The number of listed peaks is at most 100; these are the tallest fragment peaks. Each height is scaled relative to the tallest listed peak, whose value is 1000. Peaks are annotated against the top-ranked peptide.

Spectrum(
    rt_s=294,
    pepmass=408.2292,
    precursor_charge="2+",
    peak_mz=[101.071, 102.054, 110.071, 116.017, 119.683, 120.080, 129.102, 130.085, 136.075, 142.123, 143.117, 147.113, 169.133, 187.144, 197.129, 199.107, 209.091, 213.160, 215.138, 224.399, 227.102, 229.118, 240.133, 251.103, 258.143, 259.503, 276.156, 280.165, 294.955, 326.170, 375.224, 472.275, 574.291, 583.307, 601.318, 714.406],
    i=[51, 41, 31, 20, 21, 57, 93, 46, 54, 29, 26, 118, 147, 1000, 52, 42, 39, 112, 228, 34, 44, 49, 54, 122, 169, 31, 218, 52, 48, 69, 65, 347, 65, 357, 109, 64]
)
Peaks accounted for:
* 102.05 = immonium E
* 129.10 = y1-H2O
* 130.09 = y1-NH3
* 147.11 = y1
* 187.14 = a2
* 197.13 = b2-H2O
* 199.11 = internal-EP-CO
* 209.09 = internal-EP-H2O
* 215.14 = b2
* 227.10 = internal-EP
* 229.12 = internal-LD
* 583.31 = y5-H2O
* 601.32 = y5
* 714.41 = y6
Interpretation: TLDLEPK, probability 0.80

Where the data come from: Experimental condition: material: cells. The peptides result from digestion with trypsin. The instrument was Orbitrap Fusion Lumos.